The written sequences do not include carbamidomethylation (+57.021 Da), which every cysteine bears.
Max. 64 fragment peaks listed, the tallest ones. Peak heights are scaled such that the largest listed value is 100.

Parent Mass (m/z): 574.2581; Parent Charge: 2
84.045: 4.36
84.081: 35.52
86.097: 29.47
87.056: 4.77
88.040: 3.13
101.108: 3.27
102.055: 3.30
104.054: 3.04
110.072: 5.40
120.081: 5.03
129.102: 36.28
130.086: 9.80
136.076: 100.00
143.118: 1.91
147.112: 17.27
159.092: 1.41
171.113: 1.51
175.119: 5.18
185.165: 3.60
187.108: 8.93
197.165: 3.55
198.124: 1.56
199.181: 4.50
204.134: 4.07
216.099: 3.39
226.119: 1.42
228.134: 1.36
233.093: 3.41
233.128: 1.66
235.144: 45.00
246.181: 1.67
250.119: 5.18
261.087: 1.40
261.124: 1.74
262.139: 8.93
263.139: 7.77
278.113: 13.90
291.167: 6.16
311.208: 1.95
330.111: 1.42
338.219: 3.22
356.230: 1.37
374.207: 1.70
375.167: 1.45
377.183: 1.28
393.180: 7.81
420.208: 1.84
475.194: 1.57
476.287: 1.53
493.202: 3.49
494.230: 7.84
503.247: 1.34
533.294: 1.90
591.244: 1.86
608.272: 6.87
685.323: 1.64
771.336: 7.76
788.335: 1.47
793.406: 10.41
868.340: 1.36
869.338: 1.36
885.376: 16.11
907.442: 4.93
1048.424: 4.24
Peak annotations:
136.076,Imm-Y
235.144,a2
129.102,y1-H2O
84.081,Imm-K-NH3
147.112,y1
885.376,y7
278.113,int YN
130.086,y1-NH3
262.139,y2
494.230,y4
393.180,y3
263.139,b2
771.336,y6
608.272,y5
250.119,int YN-CO
87.056,Imm-N
1048.424,y8
493.202,int NYNT
216.099,int NT
101.108,Imm-K
88.040,Imm-D
104.054,Imm-M
591.244,y5-NH3
375.167,y3-H2O
869.338,b7-NH3
868.340,y7-NH3
377.183,b3
Top hit: VYNYNTMDK
Probability correct: 99%
Elemental formula: C50H74N12O17S
Monoisotopic mass: 1146.5016 Da
Explained intensity: 72%
Observed mass: 1146.502 Da
Apparently also in the isolation window: KLNPYLESGK, 2+, precursor 574.82. Ions: y2 204.134, y3 291.167, b3 356.230, y4 420.208, y5 533.294, y7 793.406

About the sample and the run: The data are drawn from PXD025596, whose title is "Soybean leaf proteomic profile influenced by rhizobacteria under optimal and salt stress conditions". Species sampled: Glycine max. Protease used: trypsin. MS used: Q Exactive HF.